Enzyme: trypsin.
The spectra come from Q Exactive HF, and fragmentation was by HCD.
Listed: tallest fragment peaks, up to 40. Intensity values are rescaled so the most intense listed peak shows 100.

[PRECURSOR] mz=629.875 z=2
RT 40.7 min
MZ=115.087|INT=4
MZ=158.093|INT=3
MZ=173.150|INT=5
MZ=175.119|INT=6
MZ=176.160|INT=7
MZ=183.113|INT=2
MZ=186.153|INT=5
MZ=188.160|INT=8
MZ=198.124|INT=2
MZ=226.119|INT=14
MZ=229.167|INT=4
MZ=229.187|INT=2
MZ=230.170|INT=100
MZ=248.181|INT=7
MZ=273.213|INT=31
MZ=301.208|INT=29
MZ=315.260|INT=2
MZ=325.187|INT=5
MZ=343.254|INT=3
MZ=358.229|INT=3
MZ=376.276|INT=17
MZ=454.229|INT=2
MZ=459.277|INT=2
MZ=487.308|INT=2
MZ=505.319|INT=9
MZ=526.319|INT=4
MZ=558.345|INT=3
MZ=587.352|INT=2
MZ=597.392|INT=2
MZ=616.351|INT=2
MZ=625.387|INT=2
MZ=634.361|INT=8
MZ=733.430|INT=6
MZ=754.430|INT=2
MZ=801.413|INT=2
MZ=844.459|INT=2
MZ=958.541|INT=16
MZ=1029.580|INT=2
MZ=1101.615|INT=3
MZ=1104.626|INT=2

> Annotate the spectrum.
376.276 y1; 505.319 y2; 634.361 y3; 733.430 y4; 958.541 y6; 301.208 b1; 526.319 b3; 625.387 b4; 754.430 b5; 487.308 y2-H2O; 616.351 y3-H2O; 844.459 y5-NH3; 273.213 a1; 597.392 a4; 325.187 PQV internal; 454.229 PQVE internal; 230.170 whole tag

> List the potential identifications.
(+229.16)-APQVEEK(+229.16)
How sure: secure

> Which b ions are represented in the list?
b1, b3, b4 and b5.

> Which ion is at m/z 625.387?
The peak at m/z 625.387 is b4: the first 4 residues (APQV), charge 1+.

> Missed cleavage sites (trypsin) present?
No.